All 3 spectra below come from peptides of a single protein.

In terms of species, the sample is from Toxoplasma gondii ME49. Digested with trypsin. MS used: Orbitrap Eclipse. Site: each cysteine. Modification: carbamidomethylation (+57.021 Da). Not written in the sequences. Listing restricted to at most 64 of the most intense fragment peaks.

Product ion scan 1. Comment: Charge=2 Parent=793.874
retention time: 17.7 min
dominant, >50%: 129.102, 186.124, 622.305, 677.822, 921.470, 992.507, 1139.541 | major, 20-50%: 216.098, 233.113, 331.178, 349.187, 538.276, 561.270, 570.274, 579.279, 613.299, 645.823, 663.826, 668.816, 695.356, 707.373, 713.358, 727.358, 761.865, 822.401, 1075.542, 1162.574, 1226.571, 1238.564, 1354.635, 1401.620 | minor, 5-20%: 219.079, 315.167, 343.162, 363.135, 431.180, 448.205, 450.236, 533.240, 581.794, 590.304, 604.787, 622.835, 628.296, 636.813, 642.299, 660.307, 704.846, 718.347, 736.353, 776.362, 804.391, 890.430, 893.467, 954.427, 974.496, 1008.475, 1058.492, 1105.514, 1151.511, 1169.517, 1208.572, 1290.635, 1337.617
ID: GKYTEKDVAM[Oxidation]SQVD - near certain, 99%
Fragment ions:
186.124  b2
216.098  int. SQ
219.079  int. AM[Oxidation]
233.113  y2
315.167  int. SQV
331.178  b3-H2O
343.162  y3-H2O
349.187  b3
363.135  int. M[Oxidation]SQ
431.180  y4-NH3
448.205  y4
450.236  b4
561.270  b5-H2O
570.274  b10++
579.279  b5
604.787  b11-H2O++
668.816  b12-H2O++
677.822  b12++
707.373  b6
718.347  b13-H2O++
727.358  b13++
804.391  b7-H2O
822.401  b7
921.470  b8
974.496  b9-H2O
992.507  b9
1008.475  y9
1075.542  b10-CH4SO
1139.541  b10
1162.574  b11-CH4SO
1208.572  b11-H2O
1226.571  b11
1238.564  y11
1290.635  b12-CH4SO
1337.617  b12-NH3
1354.635  b12
1401.620  y12

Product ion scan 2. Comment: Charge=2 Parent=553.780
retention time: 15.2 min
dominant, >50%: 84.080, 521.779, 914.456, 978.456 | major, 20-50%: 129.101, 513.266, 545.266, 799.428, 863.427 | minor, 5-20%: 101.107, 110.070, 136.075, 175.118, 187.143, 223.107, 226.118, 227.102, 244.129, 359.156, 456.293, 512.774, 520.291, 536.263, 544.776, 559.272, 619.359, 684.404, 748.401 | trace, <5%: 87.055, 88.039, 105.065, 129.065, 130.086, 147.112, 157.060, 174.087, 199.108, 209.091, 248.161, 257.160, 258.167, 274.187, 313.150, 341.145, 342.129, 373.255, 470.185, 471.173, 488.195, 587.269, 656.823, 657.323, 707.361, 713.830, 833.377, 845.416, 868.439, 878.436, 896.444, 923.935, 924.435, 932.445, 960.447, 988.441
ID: KDDEVM[Oxidation]VVR - near certain, 99%
Fragment ions:
84.080  immonium K-NH3
88.039  immonium D
101.107  a1
175.118  y1
226.118  b2-H2O
227.102  b2-NH3
244.129  b2
257.160  y2-NH3
274.187  y2
341.145  b3-H2O
342.129  b3-NH3
359.156  b3
373.255  y3
456.293  y4-CH4SO
470.185  b4-H2O
471.173  b4-NH3
488.195  b4
520.291  y4
521.779  precursor-CH4SO++
544.776  precursor-H2O++
545.266  precursor-NH3++
559.272  a5
587.269  b5
619.359  y5
684.404  y6-CH4SO
748.401  y6
799.428  y7-CH4SO
833.377  b7
845.416  y7-H2O
863.427  y7
868.439  b8-CH4SO
914.456  y8-CH4SO
932.445  b8
960.447  y8-H2O
978.456  y8

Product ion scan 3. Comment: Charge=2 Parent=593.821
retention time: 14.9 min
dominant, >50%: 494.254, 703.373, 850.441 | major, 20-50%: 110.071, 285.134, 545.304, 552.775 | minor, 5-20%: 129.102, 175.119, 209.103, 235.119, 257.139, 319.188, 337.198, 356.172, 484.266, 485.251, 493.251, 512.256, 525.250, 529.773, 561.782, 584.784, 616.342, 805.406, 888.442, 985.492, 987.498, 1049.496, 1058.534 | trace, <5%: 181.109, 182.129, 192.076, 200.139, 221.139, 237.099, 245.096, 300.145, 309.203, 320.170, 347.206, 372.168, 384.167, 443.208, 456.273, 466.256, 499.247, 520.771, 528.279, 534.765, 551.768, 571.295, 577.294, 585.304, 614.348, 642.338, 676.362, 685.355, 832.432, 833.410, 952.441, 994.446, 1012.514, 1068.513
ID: KAHFSAPSSVR - near certain, 99%
Fragment ions:
110.071  immonium H
175.119  y1
181.109  int. AH-CO
182.129  b2-H2O
200.139  b2
209.103  int. AH
257.139  int. HF-CO
285.134  int. HF
309.203  a3
319.188  b3-H2O
320.170  b3-NH3
337.198  b3
356.172  int. AHF
372.168  int. HFS
456.273  a4
466.256  b4-H2O
484.266  b4
485.251  y9-H2O++
494.254  y9++
520.771  y10-H2O++
528.279  y5-NH3
529.773  y10++
545.304  y5
571.295  b5
585.304  precursor-NH3++
616.342  y6
642.338  b6
685.355  y7-H2O
703.373  y7
832.432  y8-H2O
833.410  y8-NH3
850.441  y8
987.498  y9
1012.514  b10
1058.534  y10

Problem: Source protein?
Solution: Ribosomal protein RPL26 (RPL26, A0A125YI80).

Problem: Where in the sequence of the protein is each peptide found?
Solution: KAHFSAPSSVR (16-26), KDDEVMVVR (51-59), GKYTEKDVAMSQVD (128-141).

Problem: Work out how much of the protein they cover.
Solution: Of the 141 residues in the protein, the peptides cover 34, or 24%.